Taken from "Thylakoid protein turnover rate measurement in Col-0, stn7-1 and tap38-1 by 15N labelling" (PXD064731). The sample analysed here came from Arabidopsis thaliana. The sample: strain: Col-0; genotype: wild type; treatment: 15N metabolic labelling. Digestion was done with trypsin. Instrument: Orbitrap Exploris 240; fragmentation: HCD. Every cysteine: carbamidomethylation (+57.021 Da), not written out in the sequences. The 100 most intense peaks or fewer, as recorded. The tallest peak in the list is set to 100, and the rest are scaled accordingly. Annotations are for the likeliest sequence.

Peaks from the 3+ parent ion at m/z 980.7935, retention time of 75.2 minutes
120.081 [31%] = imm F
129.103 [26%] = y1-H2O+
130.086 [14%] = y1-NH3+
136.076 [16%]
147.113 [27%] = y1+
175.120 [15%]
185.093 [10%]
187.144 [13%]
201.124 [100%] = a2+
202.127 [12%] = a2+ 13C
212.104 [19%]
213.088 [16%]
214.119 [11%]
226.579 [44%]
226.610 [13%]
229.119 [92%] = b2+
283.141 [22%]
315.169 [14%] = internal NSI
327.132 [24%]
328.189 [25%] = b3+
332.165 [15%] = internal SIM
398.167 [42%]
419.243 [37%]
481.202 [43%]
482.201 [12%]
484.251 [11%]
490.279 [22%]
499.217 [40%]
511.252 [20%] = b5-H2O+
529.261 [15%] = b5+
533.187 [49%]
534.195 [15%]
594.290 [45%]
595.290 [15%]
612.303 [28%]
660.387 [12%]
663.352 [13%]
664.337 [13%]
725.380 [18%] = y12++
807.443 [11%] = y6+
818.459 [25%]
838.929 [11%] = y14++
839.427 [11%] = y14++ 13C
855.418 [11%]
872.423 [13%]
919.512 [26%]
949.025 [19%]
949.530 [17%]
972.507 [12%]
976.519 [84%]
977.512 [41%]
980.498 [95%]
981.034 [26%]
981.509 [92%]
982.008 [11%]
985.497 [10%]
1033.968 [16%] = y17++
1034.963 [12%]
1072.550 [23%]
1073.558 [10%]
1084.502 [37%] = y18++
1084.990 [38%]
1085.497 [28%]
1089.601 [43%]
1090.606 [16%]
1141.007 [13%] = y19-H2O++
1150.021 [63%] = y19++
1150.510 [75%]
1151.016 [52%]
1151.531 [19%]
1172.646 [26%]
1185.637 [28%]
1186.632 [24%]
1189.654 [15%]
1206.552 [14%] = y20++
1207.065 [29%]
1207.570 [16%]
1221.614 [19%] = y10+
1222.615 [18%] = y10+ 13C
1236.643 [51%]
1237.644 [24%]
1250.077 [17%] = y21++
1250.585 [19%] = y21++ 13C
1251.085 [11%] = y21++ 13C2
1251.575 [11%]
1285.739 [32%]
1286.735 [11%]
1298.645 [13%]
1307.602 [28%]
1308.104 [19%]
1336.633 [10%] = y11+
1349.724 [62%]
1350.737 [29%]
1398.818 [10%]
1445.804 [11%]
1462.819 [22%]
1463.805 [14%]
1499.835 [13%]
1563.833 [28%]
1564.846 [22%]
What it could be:
1) DLVNSIMTDCDINLDGELDREEFVK, probability 0.99
Modified residues: only the fixed ones
Calculated monoisotopic mass: 2939.3529 Da
Error: +2.0 ppm
Share of listed intensity explained: 26%
Cleavages seen: 13 of 24
Residues whose order the peaks leave open: D1-L2, D9-D11, I12-N13, G16-D19, R20-V24
Looks chimeric with: DPNATIIM[+15.9949]LGTGTGIAPFR/2 at m/z 981.02, with 175.120 -> y1+, 213.088 -> b2+, 327.132 -> b3+, 398.167 -> b4+, 419.243 -> y3+, 490.279 -> y4+, 499.217 -> b5+, 612.303 -> b6+, 660.387 -> y6+, 818.459 -> y8+, 872.423 -> b8+, 976.519 -> y10+, 1236.643 -> y12+, 1349.724 -> y13+, 1462.819 -> y14+